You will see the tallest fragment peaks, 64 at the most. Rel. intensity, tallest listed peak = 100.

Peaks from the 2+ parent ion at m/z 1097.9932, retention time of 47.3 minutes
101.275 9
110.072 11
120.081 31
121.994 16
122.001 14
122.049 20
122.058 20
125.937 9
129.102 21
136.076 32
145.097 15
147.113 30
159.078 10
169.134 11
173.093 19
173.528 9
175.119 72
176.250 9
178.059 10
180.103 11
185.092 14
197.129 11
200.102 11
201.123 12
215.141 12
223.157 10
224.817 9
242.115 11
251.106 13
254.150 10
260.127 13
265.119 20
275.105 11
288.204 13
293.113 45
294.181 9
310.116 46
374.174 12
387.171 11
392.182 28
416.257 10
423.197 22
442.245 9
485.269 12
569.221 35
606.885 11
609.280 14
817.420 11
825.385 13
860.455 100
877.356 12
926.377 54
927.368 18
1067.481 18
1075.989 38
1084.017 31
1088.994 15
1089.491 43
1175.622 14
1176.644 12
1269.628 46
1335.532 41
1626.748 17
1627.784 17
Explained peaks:
120.081 immonium F
145.097 a2
159.078 internal AS
173.093 b2
175.119 y1
242.115 b3-18
260.127 b3
288.204 y2
416.257 y3
569.221 b6
860.455 y7
926.377 b9
1088.994 prec-18^2
1089.491 prec-17^2
1269.628 y10
1335.532 b12
Candidate: TASATDIEDFFDTTNQQIR with a sodium ion in place of a proton (+21.982 Da) (unlocalised)
P(correct): 0.40
Alternatives: none

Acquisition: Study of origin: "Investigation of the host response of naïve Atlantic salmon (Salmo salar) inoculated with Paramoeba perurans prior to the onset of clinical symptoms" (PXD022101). The sample was taken from Salmo salar. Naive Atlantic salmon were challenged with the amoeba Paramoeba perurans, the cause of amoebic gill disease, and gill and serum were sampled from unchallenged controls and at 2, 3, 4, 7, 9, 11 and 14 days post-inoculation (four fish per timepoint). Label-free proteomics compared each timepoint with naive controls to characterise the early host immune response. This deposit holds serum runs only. Enzyme: trypsin. Precursors were fragmented using HCD; instrument: Q Exactive.